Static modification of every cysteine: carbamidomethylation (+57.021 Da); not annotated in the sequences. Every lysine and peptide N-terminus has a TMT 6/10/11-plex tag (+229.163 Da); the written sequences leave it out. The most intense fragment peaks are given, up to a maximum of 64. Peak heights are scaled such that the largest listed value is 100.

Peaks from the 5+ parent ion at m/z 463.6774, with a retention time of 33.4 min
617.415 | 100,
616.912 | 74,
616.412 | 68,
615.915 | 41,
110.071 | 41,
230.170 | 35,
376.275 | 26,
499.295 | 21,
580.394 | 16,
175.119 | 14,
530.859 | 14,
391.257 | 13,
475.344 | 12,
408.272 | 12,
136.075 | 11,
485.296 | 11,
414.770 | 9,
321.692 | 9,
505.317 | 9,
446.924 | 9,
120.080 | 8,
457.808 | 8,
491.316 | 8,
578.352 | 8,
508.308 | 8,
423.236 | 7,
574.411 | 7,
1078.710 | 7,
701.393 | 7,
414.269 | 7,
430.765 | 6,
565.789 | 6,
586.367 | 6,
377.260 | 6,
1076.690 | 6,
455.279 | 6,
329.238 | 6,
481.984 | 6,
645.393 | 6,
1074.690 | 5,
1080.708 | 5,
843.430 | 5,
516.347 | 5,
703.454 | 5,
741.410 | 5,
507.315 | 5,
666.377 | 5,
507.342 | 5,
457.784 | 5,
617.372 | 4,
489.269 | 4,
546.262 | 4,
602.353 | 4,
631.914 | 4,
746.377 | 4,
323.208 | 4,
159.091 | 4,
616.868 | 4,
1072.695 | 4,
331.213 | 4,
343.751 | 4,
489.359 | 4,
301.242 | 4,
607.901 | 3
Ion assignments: 175.119 y1, 546.262 y4, 746.377 y6, 843.430 y7, 391.257 b3^2, 323.208 b5^3, 491.316 b7^3, 110.071 immonium H, 120.080 immonium F, 230.170 intact tag
Shortlist:
1) KGHVSFKPSLDQQR (confidence 90%)
Formula: C95[13C]12H175N26[15N]3O27; Monoisotopic mass: 2313.3526 Da; Share of listed intensity explained: 17%; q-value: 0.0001; Taxon: Mus musculus

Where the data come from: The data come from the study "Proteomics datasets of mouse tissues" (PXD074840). The sample was sourced from Mus musculus. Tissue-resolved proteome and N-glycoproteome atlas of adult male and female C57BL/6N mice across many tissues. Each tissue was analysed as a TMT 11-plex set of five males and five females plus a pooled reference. The sample: strain: C57BL/6N; sex: male and female mixed in TMT set. The sample was digested using trypsin. The instrument was Orbitrap Exploris 240, and the fragmentation method was HCD.